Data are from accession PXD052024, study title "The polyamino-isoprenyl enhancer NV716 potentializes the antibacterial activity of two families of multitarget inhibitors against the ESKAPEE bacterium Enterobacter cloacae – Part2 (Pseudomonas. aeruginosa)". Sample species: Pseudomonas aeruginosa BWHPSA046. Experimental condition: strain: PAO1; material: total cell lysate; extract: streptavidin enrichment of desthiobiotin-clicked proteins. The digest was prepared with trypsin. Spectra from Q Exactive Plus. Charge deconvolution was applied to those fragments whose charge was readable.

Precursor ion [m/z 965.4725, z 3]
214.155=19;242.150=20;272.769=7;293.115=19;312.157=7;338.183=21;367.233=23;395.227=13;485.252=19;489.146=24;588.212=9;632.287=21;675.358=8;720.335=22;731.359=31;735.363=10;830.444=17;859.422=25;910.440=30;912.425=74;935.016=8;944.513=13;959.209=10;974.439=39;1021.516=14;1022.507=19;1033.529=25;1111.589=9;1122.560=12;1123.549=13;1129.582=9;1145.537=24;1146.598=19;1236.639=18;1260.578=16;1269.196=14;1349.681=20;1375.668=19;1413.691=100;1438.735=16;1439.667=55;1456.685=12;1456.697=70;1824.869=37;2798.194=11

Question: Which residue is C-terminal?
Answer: Arginine [R].

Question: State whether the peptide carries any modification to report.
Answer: Yes, it is modified: carbamylation on K17 and oxidation on M21.

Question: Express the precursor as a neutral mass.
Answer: Neutral mass = 3 × (m/z − 1.00728) = 2893.396 Da.

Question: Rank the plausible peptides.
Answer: QLGIYSSVGQLYEPVDK[Carbamyl]DQVM[Oxidation]FYR (very likely, 90%)

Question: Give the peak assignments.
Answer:
338.183  y2 +YR
485.252  y3 +F
632.287  y4 +M[Oxidation]
731.359  y5 +V
859.422  y6 +Q
974.439  y7 +D
1145.537  y8 +K[Carbamyl]
1260.578  y9 +D
1456.685  y11 +PV
242.150  b2 +QL
1033.529  b10
1146.598  b11 +L
1438.735  b13 +YE
910.440  y7-CH4SO
1439.667  y11-NH3
720.335  y11-NH3++
395.227  b4-NH3
830.444  b8-H2O
1129.582  b11-NH3
1123.549  b20-NH3++
214.155  a2
293.115  internal YE
312.157  internal PVD

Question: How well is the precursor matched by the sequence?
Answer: Calc. m/z 965.4725, error 0.0 ppm.

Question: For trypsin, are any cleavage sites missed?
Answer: None present.